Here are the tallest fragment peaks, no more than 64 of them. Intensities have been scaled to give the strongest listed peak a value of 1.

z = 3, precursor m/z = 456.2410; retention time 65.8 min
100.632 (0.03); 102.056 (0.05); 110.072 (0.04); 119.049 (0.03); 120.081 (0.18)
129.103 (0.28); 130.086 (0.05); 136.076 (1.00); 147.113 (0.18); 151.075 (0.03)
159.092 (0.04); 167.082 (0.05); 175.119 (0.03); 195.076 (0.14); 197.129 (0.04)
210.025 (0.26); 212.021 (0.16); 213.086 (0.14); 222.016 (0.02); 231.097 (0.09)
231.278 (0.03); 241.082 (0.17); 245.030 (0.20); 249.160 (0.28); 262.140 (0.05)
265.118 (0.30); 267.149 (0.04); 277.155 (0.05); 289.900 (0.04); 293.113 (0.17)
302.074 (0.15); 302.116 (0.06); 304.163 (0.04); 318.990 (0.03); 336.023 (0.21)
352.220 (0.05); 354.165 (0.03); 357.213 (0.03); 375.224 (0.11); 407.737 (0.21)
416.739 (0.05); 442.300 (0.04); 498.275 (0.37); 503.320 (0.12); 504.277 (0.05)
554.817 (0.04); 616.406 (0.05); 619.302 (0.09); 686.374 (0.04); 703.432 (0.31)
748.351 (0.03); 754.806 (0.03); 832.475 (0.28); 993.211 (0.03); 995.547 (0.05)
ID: EELYESLKLDK, probability 99%
Chemical formula: C61H99N13O22
Precursor mass error: -1.2 ppm
Bonds covered: 9 of 10
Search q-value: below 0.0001
Precursor neutral mass: 1365.701 Da
Marked peaks:
a1	102.056
y1-H2O	129.103
y1-NH3	130.086
imm Y	136.076
y1	147.113
a2	231.097
b2-H2O	241.082
int(LY-CO)	249.160
y2	262.140
int(YE-CO)	265.118
int(LY)	277.155
int(YE)	293.113
y6²⁺	352.220
b3-H2O	354.165
y3-H2O	357.213
y3	375.224
y7-H2O²⁺	407.737
y7²⁺	416.739
int(SLKL)	442.300
y8²⁺	498.275
y4	503.320
y9²⁺	554.817
y5	616.406
y6	703.432
y7	832.475
y8	995.547

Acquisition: Species sampled: Arabidopsis thaliana. Enzyme: trypsin. The peptide ions were fragmented by HCD; the mass spectrometer was Q Exactive HF.